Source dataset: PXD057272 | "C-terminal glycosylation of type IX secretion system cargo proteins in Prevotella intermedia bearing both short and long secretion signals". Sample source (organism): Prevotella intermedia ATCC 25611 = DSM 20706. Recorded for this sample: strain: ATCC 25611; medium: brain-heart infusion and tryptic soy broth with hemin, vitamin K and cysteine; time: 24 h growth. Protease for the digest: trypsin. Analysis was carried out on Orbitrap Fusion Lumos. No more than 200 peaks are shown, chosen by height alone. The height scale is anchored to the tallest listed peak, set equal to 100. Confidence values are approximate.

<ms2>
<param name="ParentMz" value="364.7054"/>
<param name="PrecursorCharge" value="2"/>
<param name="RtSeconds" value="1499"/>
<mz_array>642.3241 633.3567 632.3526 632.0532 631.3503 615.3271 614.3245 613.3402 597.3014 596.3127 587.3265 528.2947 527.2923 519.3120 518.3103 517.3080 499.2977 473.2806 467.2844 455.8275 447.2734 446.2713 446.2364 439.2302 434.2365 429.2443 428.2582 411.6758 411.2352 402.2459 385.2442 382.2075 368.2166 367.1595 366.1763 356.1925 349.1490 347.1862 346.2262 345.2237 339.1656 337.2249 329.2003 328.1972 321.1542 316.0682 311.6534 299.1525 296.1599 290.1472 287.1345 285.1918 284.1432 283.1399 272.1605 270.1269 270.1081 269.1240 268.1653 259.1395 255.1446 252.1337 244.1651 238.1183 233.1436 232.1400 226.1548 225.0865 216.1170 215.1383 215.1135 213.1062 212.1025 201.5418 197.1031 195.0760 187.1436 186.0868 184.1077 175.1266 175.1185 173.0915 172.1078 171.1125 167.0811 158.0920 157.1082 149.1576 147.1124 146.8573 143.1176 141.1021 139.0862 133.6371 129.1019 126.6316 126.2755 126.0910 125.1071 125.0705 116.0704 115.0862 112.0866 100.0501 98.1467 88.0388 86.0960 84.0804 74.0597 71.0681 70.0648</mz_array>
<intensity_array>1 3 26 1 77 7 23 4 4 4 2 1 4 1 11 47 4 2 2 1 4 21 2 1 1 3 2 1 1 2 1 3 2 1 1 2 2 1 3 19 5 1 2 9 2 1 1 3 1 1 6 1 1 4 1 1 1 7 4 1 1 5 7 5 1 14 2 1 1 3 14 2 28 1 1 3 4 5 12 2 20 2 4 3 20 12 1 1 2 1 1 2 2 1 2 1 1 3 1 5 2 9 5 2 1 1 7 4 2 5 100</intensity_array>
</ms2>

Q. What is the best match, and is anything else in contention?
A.
  PNATLGR (prob. 0.99)

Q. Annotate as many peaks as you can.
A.
70.0648,imm P
71.0681,imm P M+1
74.0597,imm T
86.0960,imm L/I
112.0866,imm R-NH3
143.1176,int(LG-CO)
157.1082,y1-H2O
158.0920,y1-NH3
171.1125,int(LG)
173.0915,int(AT)
175.1185,y1
184.1077,a2
186.0868,int(NA)
187.1436,int(TL-CO)
195.0760,b2-NH3
212.1025,b2
213.1062,b2 M+1
215.1135,y2-NH3
215.1383,int(TL)
216.1170,y2-NH3 M+1
232.1400,y2
233.1436,y2 M+1
255.1446,a3
269.1240,int(NAT-H2O)
270.1269,int(NAT-H2O) M+1
272.1605,int(TLG)
283.1399,b3
284.1432,b3 M+1
287.1345,int(NAT)
328.1972,y3-NH3
329.2003,y3-NH3 M+1
345.2237,y3
346.2262,y3 M+1
356.1925,p-NH3++
367.1595,b4-NH3
428.2582,y4-H2O
429.2443,y4-NH3
446.2713,y4
447.2734,y4 M+1
499.2977,y5-H2O
517.3080,y5
518.3103,y5 M+1
519.3120,y5 M+2
613.3402,y6-H2O
614.3245,y6-NH3
615.3271,y6-NH3 M+1
631.3503,y6
632.3526,y6 M+1
633.3567,y6 M+2